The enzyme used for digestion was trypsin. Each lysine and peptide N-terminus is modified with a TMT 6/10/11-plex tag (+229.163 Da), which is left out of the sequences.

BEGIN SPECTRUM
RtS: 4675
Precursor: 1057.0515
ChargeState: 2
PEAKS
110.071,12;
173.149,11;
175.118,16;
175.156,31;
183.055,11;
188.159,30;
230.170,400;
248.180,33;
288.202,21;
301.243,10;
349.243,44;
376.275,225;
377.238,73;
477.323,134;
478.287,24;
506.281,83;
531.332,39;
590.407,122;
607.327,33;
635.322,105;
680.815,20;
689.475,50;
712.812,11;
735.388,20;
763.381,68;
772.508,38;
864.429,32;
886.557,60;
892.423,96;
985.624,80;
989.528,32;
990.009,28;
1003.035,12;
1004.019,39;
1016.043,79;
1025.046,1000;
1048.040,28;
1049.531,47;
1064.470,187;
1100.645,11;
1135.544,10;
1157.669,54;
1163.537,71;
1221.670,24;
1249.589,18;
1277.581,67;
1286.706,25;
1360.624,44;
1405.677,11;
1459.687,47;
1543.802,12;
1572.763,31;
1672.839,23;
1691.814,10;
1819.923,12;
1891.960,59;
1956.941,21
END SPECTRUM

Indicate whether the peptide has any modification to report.
Yes. Modification entry: oxidation on M10.

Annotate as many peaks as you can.
ion	m/z
y_1	376.275
y_2	477.323
y_3	590.407
y_4	689.475
y_9	1221.670
b_1	377.238
b_2	506.281
b_3	635.322
b_4	763.381
b_5	892.423
b_7	1064.470
b_8	1163.537
b_9	1277.581
y_5-CH4SO	772.508
y_6-CH4SO	886.557
y_7-CH4SO	985.624
y_8-CH4SO	1100.645
y_9-CH4SO	1157.669
y_10-CH4SO	1286.706
b_10-CH4SO	1360.624
b_11-CH4SO	1459.687
b_12-CH4SO	1572.763
a_1	349.243
a_2	478.287
a_3	607.327
a_4	735.388
a_5	864.429
a_8	1135.544
a_9	1249.589
precursor-CH4SO++	1025.046
precursor-H2O++	1048.040
intact tag	230.170

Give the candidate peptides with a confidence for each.
1. FEEQEGDVNM[Oxidation]VLTK (prob. 0.99)

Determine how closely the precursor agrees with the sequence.
Error in ppm: +3.3 (calculated m/z 1057.0480).